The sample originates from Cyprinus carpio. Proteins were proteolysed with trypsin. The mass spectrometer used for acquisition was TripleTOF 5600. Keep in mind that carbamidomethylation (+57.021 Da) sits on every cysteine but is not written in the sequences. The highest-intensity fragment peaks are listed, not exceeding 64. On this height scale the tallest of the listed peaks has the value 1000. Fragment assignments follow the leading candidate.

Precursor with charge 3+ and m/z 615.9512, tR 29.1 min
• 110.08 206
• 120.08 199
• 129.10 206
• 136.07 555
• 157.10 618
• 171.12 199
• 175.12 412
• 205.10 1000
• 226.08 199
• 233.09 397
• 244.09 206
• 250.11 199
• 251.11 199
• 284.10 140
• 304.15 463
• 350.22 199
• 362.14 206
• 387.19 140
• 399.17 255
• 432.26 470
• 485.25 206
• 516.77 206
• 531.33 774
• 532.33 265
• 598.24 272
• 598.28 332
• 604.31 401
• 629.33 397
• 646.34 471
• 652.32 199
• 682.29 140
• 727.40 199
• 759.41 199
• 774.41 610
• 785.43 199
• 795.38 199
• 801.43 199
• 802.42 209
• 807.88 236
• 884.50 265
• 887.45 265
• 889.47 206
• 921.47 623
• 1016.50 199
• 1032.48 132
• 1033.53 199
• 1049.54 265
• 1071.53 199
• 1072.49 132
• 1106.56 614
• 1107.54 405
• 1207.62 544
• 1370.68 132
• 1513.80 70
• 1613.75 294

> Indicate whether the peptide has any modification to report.
None to report.

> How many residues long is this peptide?
A total of 15 residues.

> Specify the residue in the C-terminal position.
Arginine (R).

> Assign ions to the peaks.
205.10,a(2)+
531.33,y(4)+
921.47,y(7)+
1106.56,y(9)+
774.41,y(6)+
136.07,imm Y
1207.62,y(10)+
646.34,y(5)+
432.26,y(3)+
175.12,y(1)+
604.31,y(10)++
233.09,b(2)+
629.33,y(5)-NH3+
1613.75,y(13)+
1049.54,y(8)+
244.09,int EN
362.14,b(3)+
516.77,y(8)-NH3++
120.08,imm F
226.08,int EN-H2O
1370.68,y(11)+

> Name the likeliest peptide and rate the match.
1) TMENYTGQFQDVKER - 0.99

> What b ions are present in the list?
b2 and b3.

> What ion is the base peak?
You are looking at a(2)+ at m/z 205.10, which corresponds to the first 2 residues (TM), charge 1+, minus CO.